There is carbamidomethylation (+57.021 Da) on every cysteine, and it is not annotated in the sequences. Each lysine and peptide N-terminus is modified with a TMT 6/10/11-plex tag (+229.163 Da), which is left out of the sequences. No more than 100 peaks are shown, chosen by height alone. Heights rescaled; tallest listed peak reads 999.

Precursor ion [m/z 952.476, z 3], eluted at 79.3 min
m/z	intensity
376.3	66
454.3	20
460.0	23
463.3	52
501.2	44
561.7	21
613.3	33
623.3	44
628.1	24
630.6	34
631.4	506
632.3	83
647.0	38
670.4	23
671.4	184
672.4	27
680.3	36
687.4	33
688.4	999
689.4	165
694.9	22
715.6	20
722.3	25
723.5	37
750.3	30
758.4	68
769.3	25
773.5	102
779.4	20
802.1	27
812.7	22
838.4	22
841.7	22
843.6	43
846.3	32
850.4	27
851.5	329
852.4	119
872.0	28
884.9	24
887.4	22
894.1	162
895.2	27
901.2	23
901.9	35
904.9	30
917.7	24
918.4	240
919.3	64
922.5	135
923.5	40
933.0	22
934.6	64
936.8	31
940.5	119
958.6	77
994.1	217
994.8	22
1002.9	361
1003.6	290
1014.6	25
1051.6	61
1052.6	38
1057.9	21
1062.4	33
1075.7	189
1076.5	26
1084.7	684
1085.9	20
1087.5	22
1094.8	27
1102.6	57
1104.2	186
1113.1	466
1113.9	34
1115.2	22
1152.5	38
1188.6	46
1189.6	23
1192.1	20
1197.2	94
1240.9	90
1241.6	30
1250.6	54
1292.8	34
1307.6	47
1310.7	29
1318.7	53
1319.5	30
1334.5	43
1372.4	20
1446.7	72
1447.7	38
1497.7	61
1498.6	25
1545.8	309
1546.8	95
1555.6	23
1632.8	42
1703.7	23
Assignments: y(1) = 376.3 | y(2) = 463.3 | b(3) = 501.2 | y(4) = 631.4 | y(4)+i = 632.3 | y(5)-18 = 670.4 | b(5) = 671.4 | b(5)+i = 672.4 | y(5) = 688.4 | y(5)+i = 689.4 | b(6) = 758.4 | b(14)^2 = 773.5 | y(6) = 851.5 | b(17)-18^2 = 894.1 | b(7) = 918.4 | b(7)+i = 919.3 | y(7) = 922.5 | y(7)+i = 923.5 | b(19)-18^2 = 994.1 | b(19)^2 = 1002.9 | y(8) = 1051.6 | y(8)+i = 1052.6 | b(20)-18^2 = 1075.7 | b(20)^2 = 1084.7 | b(9) = 1102.6 | b(21)-18^2 = 1104.2 | b(21)^2 = 1113.1 | b(23)^2 = 1197.2 | b(24)^2 = 1240.9 | y(11) = 1310.7 | b(11) = 1318.7 | b(11)+i = 1319.5 | b(13) = 1446.7 | b(13)+i = 1447.7 | b(14) = 1545.8 | b(14)+i = 1546.8 | b(16) = 1703.7
Likeliest peptide: AAEGISCPSSEGAVGTTEAYGPASK, 0.99
Modifications: only the fixed ones | Chemical formula: C115[13C]8H197N29[15N]2O44S | Theoretical neutral mass: 2854.4060 Da | Intensity explained: 73% | Cleavages seen: 16 of 24 | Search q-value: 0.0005 | Protein: E3 ubiquitin-protein ligase PDZRN3 (PDZRN3, Q9UPQ7) | Position in protein: 782-806 | Measured neutral mass: 2854.406 Da | Order taken from the database: A1-E3, G4-I5, P8-S9, S10-E11, G12-A13, G15-T16, P22-A23

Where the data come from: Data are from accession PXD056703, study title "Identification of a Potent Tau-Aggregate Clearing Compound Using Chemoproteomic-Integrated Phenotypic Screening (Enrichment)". The sample material stems from Homo sapiens. The proteins underwent trypsin digestion. Acquisition: CID on Orbitrap Fusion Lumos. MS2 resolution: low (0.5 m/z tolerance).